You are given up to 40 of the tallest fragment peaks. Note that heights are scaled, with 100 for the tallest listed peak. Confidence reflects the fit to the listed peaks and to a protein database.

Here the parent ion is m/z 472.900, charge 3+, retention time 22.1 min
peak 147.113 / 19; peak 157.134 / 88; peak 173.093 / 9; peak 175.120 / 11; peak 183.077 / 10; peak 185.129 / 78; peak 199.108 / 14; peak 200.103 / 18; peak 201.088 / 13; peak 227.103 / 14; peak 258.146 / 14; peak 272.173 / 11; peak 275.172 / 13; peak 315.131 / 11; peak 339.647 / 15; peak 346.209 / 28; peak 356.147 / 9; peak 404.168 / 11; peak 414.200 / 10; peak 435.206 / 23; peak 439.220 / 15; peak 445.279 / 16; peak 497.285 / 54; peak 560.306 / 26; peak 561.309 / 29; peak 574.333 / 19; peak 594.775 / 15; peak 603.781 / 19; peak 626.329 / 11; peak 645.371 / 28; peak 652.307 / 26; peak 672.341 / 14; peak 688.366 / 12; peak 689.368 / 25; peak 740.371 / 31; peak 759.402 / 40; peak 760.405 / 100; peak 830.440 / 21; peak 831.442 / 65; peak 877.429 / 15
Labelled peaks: 175.120 is y(1), 272.173 is y(2), 356.147 is internal PEE, 435.206 is y(11)+++, 439.220 is y(7)++, 497.285 is y(4), 594.775 is y(10)-H2O++, 603.781 is y(10)++, 626.329 is y(5), 652.307 is y(11)++, 740.371 is y(6), 877.429 is y(7)
Rank 1: LPEEAHNEPQPR
Estimated probability: 0.99
PTMs: none
Chemical formula: C60H93N19O21
Theoretical neutral mass: 1415.6793 Da
Matched intensity: 24%
Bond coverage: 8 of 11
Taxon: Danio rerio
Measured neutral mass: 1415.678 Da
Residues whose order the peaks leave open: E3-A5, P9-Q10

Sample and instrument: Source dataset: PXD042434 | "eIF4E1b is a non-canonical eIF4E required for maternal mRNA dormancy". The analysed material came from Danio rerio. The digest was prepared with trypsin. Peptides were fragmented with HCD.